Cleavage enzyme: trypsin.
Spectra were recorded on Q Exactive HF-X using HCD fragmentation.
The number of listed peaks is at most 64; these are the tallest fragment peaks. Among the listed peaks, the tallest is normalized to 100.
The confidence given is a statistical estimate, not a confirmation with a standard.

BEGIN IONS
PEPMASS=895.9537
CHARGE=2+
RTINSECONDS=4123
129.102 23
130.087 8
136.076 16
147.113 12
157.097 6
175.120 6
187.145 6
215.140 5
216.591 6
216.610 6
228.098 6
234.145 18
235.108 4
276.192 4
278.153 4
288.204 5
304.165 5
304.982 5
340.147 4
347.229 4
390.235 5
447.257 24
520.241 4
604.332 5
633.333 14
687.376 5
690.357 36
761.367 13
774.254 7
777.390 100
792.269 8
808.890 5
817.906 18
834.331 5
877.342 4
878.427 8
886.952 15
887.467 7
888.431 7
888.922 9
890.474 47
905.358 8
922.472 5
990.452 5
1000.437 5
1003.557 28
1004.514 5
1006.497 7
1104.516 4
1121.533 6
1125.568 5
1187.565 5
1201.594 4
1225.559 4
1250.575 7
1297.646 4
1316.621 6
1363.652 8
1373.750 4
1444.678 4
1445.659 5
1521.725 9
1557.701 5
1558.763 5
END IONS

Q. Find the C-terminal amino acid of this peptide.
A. Lysine (K)

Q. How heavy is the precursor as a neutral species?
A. M = (m/z − 1.00728) × 2 = 1789.893 Da.

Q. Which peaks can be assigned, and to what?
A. y1 = 147.113; y2 = 234.145; y3 = 347.229; y5 = 604.332; y8 = 1006.497; y9 = 1121.533; y10 = 1250.575; y11 = 1363.652; y13 = 1521.725; y13^2 = 761.367; y14^2 = 817.906; b2 = 157.097; b11 = 1187.565; b12 = 1316.621; b13 = 1444.678; y1-NH3 = 130.087; a2 = 129.102; precursor-H2O^2 = 886.952

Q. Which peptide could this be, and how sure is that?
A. GVLGTLEDMRDEQLSK (secure)